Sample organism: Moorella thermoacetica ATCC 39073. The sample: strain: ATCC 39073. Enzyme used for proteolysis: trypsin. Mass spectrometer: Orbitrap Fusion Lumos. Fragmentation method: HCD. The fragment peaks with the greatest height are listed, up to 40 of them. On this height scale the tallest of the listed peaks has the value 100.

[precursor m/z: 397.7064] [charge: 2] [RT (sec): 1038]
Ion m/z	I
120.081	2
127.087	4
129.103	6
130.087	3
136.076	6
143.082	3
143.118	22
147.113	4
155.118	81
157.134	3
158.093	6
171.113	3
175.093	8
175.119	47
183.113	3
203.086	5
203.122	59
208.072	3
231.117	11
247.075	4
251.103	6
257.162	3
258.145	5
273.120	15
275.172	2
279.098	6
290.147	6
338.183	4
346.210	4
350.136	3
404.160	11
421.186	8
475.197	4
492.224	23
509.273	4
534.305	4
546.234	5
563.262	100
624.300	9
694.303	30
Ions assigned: 147.113: y1 +K, 275.172: y2 +Q, 346.210: y3 +A, 509.273: y4 +Y, 624.300: y5 +D, 171.113: b2 +GL, 129.103: y1-H2O, 130.087: y1-NH3, 257.162: y2-H2O, 143.118: a2, 258.145: a3, 136.076: imm(Y)
Interpretation: GLDYAQK (90%)
Molecular formula: C35H55N9O12; Calculated monoisotopic mass: 793.3970 Da; Mass error: +1.5 ppm; Matched intensity: 13%; Bonds covered: 5 of 6; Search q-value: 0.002; Measured neutral mass: 793.398 Da; Cleavage: one end was not made by the enzyme